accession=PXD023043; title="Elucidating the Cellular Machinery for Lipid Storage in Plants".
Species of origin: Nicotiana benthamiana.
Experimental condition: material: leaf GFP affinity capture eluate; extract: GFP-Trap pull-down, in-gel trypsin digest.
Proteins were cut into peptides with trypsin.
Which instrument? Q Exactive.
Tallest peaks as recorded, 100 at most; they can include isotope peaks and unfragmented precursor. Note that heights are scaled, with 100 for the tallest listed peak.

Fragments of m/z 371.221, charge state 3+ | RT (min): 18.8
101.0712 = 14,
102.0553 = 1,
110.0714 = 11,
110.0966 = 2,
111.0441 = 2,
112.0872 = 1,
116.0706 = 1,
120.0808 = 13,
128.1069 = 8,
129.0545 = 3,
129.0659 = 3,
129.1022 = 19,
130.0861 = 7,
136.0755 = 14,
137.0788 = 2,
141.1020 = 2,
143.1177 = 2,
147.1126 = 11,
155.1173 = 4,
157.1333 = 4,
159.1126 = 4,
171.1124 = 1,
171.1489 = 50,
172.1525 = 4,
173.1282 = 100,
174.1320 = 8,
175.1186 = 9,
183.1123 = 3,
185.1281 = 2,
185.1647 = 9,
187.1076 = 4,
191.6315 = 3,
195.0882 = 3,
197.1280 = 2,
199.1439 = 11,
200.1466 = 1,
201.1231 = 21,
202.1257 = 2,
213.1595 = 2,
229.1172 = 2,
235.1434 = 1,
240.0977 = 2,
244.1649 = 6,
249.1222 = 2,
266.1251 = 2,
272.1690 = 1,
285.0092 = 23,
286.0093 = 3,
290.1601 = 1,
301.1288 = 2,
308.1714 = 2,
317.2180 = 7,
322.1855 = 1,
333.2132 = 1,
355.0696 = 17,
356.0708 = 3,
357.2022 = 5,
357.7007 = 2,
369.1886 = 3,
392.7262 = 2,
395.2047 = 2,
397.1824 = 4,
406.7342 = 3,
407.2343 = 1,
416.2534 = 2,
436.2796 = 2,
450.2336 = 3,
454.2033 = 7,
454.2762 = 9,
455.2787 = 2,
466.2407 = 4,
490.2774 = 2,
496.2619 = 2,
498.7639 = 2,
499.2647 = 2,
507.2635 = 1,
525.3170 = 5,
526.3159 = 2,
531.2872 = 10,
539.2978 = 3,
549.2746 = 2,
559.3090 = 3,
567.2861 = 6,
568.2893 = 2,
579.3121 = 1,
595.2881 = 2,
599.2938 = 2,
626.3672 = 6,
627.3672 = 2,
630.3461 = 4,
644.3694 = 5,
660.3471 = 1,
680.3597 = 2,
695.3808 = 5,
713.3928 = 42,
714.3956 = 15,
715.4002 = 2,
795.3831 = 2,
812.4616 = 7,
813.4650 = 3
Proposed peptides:
#1 TVVVSTAHGLK (almost certain, 99%)
Mods: none
Theoretical neutral mass: 1110.6397 Da
Share of listed intensity explained: 61%
Bonds covered: 8 of 10
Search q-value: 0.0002
Order taken from the database: T1-V2, G9-L10
Peak assignments: 173.1282 (a2), 171.1489 (int. VV-CO), 713.3928 (y7), 201.1231 (b2), 129.1022 (y1-H2O), 714.3956 (y7 isotope), 110.0714 (imm(H)), 147.1126 (y1), 199.1439 (int. VV), 454.2762 (y4), 174.1320 (a2 isotope), 812.4616 (y8), 130.0861 (y1-NH3), 317.2180 (y3), 626.3672 (y6), 357.2022 (y7²⁺), 525.3170 (y5), 695.3808 (y7-H2O), 187.1076 (int. VS), 159.1126 (y3²⁺), 397.1824 (int. STAH), 172.1525 (int. VV-CO isotope), 813.4650 (y8 isotope), 195.0882 (int. HG), 183.1123 (b2-H2O), 406.7342 (y8²⁺), 715.4002 (y7 2nd isotope), 143.1177 (int. GL-CO), 627.3672 (y6 isotope), 308.1714 (int. HGL), 202.1257 (b2 isotope), 357.7007 (y7²⁺ isotope), 455.2787 (y4 isotope), 266.1251 (int. AHG), 526.3159 (y5 isotope), 200.1466 (int. VV isotope), 171.1124 (int. GL), 407.2343 (y8²⁺ isotope)